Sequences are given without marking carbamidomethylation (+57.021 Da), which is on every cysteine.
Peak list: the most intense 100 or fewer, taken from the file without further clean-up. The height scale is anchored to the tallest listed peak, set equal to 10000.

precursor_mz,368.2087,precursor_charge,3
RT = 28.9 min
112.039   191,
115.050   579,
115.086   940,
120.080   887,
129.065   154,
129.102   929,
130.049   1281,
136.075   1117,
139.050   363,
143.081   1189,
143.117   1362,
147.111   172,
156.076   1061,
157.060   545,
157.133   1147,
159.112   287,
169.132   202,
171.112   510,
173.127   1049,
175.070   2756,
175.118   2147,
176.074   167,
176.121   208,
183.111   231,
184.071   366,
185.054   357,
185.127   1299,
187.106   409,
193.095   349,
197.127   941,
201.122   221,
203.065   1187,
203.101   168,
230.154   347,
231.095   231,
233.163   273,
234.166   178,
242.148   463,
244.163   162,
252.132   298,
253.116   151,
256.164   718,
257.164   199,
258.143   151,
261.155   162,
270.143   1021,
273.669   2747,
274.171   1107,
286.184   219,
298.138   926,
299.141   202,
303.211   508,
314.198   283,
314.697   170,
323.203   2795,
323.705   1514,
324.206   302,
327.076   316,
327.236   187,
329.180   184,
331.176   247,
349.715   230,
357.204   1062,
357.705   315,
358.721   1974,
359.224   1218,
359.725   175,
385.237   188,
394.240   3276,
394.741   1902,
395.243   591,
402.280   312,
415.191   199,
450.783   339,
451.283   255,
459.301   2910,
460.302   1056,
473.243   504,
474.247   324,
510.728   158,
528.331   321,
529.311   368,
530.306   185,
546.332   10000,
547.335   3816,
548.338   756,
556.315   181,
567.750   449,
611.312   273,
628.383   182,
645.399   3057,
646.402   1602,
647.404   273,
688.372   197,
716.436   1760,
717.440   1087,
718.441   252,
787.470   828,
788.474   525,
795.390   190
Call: DSIAAVSGVKR (prob. 0.99)
Modifications: none
Chemical formula: C46H83N15O16
Calculated mass: 1101.6142 Da
Mass error: -9.0 ppm
Matched intensity: 79%
Source protein: Kinesin-like protein KIF25 (KIF25, Q9UIL4)
Protein positions: 137-147
Organism: Homo sapiens
Measured neutral mass: 1101.604 Da
Stretches of unproven order: D1-S2
Matched peaks: y5 546.332, y5 isotope 547.335, y8^2 394.240, y6 645.399, y4 459.301, y6^2 323.203, a2 175.070, y5^2 273.669, y1 175.118, y7^2 358.721, y8^2 isotope 394.741, y7 716.436, y6 isotope 646.402, y6^2 isotope 323.705, int AV-CO 143.117, int IA 185.127, y7^2 isotope 359.224, int AA 143.081, b2 203.065, int IA-CO 157.133, y5^2 isotope 274.171, y7 isotope 717.440, y4 isotope 460.302, int SI-CO 173.127, int AA-CO 115.086, b3-H2O 298.138, y8 787.470, y5 2nd isotope 548.338, int IAA 256.164, y8^2 2nd isotope 395.243, y8 isotope 788.474, int AV 171.112, y2 303.211, int AAV 242.148, int VS 187.106, y5-NH3 529.311, b2-H2O 185.054, y4^2 230.154, y9^2 450.783, y3 402.280, y6^2 2nd isotope 324.206, int VS-CO 159.112, y6-H2O^2 314.198, y6 2nd isotope 647.404, y9^2 isotope 451.283, y7 2nd isotope 718.441, int SI-H2O 183.111, y7-H2O^2 349.715, int SI 201.122, y2-NH3 286.184, y1 isotope 176.121, b3-H2O isotope 299.141, y8-H2O^2 385.237, int AAVS 329.180, y7^2 2nd isotope 359.725, y6-H2O^2 isotope 314.697, a2 isotope 176.074, int AVS 258.143

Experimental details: Species of origin: Homo sapiens. The digestion used trypsin. Precursors were fragmented using HCD.